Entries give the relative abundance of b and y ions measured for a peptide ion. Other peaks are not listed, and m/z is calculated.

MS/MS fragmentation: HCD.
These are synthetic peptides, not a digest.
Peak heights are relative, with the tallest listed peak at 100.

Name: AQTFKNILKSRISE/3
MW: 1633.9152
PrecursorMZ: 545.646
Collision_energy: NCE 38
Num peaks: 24
148.06 7 y1
200.10 72 b2
235.09 8 y2
301.15 9 b3
348.18 2 y3
360.21 8 y6++
416.75 5 y7++
448.22 2 b4
473.29 4 y8++
504.28 9 y4
530.31 11 y9++
591.31 74 y5
594.36 34 y10++
644.38 2 b11++
667.89 15 y11++
690.36 15 b6
718.42 29 y12++
719.40 100 y6
782.45 1 y13++
803.44 6 b7
832.49 62 y7
945.57 23 y8
1059.62 38 y9
1187.71 7 y10

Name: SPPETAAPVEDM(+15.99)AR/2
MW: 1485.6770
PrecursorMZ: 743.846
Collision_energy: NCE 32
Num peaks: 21
175.12 6 y1
185.09 62 b2
246.16 2 y2
282.14 13 b3
393.19 15 y3
411.19 14 b4
417.19 3 y7++
508.22 8 y4
512.24 9 b5
583.27 13 b6
651.80 11 y12++
654.31 20 b7
700.33 76 y13++
736.33 2 y6
751.36 1 b8
833.38 100 y7
904.42 42 y8
975.46 29 y9
1076.50 31 y10
1205.55 15 y11
1302.60 96 y12

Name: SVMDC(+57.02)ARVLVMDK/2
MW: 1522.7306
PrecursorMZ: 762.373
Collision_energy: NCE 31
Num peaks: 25
147.11 76 y1
187.11 51 b2
262.14 87 y2
318.15 5 b3
393.18 100 y3
433.18 6 b4
460.21 12 b8++
492.25 35 y4
516.75 10 b9++
546.29 45 y9++
603.80 16 y10++
605.33 5 y5
669.32 82 y11++
718.86 5 y12++
820.34 15 b7
860.50 4 y7
919.41 23 b8
931.54 12 y8
1032.50 60 b9
1091.57 18 y9
1131.56 98 b10
1206.60 30 y10
1262.61 59 b11
1337.64 41 y11
1377.63 48 b12

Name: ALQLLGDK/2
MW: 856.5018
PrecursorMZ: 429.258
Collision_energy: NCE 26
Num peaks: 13
147.11 7 y1
185.13 35 b2
216.63 2 y4++
262.14 6 y2
313.19 19 b3
319.16 40 y3
337.20 6 y6++
393.74 9 y7++
426.27 5 b4
432.25 38 y4
545.33 65 y5
673.39 100 y6
786.47 7 y7

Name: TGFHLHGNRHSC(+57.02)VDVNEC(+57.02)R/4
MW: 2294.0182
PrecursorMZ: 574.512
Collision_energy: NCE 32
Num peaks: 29
159.08 12 b2
175.12 13 y1
335.15 38 y2
415.54 6 b11+++
443.20 10 b4
464.19 30 y3
468.88 21 b12+++
510.76 5 b9++
540.25 93 b14+++
556.29 11 b5
578.24 100 y4
580.59 4 y14+++
618.28 2 y15+++
622.81 8 b11++
663.97 16 y16+++
677.30 44 y5
693.35 9 b6
702.82 18 b12++
712.99 16 y17+++
732.00 27 y18+++
752.35 10 b13++
792.33 41 y6
801.85 23 y13++
809.87 93 b14++
859.40 9 b15++
864.41 3 b8
870.38 25 y14++
891.40 8 y7
926.92 11 y15++

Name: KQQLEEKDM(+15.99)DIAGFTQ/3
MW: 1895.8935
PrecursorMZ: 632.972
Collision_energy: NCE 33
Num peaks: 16
147.08 100 y1
248.12 26 y2
257.16 4 b2
385.22 5 b3
498.30 5 b4
500.26 2 b8++
573.78 4 b9++
627.35 7 b5
631.29 11 b10++
687.83 3 b11++
723.35 2 b12++
751.86 4 b13++
756.39 6 b6
825.40 1 b14++
875.92 2 b15++
884.48 2 b7

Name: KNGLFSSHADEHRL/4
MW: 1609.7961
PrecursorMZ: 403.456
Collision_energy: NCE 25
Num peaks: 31
132.10 3 y1
213.13 5 y3++
243.15 3 b2
277.66 24 y4++
288.20 6 y2
293.15 8 y7+++
300.17 8 b3
322.16 6 y8+++
324.18 1 b6++
351.17 13 y9+++
370.69 12 y6++
400.19 19 y10+++
413.25 30 b4
425.26 7 y3
436.22 2 b8++
439.22 40 y7++
456.89 2 y12+++
482.73 31 y8++
494.91 5 y13+++
526.25 100 y9++
529.26 29 b10++
554.30 4 y4
560.32 9 b5
593.78 1 b11++
599.78 64 y10++
647.35 3 b6
656.33 5 y11++
669.33 5 y5
684.84 5 y12++
734.38 1 b7
740.37 8 y6

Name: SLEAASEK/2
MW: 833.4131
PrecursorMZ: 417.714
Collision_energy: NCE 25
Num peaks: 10
147.11 3 y1
201.12 31 b2
276.16 3 y2
330.17 4 b3
363.19 7 y3
374.20 4 y7++
434.22 9 y4
505.26 27 y5
634.30 100 y6
747.39 3 y7

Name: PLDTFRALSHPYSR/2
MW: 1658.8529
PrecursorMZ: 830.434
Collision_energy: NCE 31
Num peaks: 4
175.12 14 y1
522.27 14 y4
667.85 100 y11++
1138.60 14 b10

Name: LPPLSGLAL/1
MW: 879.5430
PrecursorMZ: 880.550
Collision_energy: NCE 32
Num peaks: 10
203.14 4 y2
211.14 50 b2
308.20 23 b3
421.28 13 b4
508.31 13 b5
565.33 16 b6
670.41 100 y7
678.42 22 b7
749.46 19 b8
767.47 26 y8

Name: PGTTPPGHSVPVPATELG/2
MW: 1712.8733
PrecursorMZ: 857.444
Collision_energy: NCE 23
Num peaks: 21
189.12 8 y2
256.13 4 b3
318.17 3 y3
357.18 18 b4
419.21 7 y4
564.30 11 b12++
587.30 90 y6
612.82 5 b13++
648.34 16 b14++
686.37 4 y7
698.86 14 b15++
745.36 9 b8
763.39 88 b16++
783.42 28 y8
819.93 56 b17++
832.39 6 b9
931.46 45 b10
1127.58 100 b12
1295.67 9 b14
1357.71 14 y14
1525.76 4 b16

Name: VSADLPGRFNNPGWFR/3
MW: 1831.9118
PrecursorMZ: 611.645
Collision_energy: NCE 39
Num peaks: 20
175.12 43 y1
187.11 24 b2
258.14 2 b3
322.19 7 y2
331.67 3 y5++
373.17 9 b4
508.27 4 y3
565.29 7 y4
597.30 2 y9++
625.81 7 y10++
662.34 33 y5
674.34 100 y11++
730.88 100 y12++
776.38 7 y6
788.39 14 y13++
823.91 19 y14++
867.43 37 y15++
890.43 7 y7
1037.50 13 y8
1325.66 1 b13